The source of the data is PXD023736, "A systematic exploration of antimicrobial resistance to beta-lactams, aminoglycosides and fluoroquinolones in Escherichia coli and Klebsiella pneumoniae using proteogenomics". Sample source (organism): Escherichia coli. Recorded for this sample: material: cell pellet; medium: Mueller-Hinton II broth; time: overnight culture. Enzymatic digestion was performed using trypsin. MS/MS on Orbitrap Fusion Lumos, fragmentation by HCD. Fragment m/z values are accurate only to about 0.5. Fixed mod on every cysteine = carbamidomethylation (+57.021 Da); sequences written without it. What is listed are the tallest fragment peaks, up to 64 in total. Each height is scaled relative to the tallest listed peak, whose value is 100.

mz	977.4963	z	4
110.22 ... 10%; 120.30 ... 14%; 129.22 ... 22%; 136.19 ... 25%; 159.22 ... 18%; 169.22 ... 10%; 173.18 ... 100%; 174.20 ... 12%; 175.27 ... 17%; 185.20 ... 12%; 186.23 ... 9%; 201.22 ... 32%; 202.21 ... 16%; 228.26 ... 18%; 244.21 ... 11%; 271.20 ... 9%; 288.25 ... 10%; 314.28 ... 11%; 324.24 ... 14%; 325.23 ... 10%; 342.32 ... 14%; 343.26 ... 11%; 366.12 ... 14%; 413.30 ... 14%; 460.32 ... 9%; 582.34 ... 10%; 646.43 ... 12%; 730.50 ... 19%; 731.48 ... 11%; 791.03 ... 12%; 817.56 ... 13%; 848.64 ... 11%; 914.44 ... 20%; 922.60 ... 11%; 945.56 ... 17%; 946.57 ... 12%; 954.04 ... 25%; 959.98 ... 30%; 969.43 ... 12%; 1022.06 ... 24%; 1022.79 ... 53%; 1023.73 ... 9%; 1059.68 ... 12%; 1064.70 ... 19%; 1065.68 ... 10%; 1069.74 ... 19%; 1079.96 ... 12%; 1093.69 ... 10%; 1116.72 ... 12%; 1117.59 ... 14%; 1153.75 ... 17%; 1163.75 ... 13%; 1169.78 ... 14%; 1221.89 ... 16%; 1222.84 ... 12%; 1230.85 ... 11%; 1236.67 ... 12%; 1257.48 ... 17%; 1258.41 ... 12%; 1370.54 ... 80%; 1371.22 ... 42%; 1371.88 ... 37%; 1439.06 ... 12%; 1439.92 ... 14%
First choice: SLSNSAATLWHPEAHFDWVRPGIILYGASPSGQWR
Posterior probability: 90%
Could also be: n/a
Elemental formula: C180H260N50O49
Calculated mass: 3905.9390 Da
Precursor mass error: +4.4 ppm
Intensity explained: 40%
Source protein: Alanine racemase, catabolic (dadX, Q8X4I9)
Location: 188-222
Residues the ladder does not order: S1-L2, N4-A6, A7-W10, P12-E13, A14-F16, D17-G22, I23-Y26, G27-A28, P30-W34
Labelled peaks:
immonium H: 110.22
immonium F: 120.30
immonium Y: 136.19
immonium W: 159.22
a2: 173.18
y1: 175.27
b2: 201.22
b3: 288.25
y6: 730.50
y6 iso1: 731.48
y7: 817.56
y9: 945.56
y9 iso1: 946.57
y19++: 1079.96
y29+++: 1116.72
y21++ or b22-H2O++: 1221.89
b22++: 1230.85
y33+++: 1236.67
y22++: 1257.48
y24++: 1370.54
y25++: 1439.06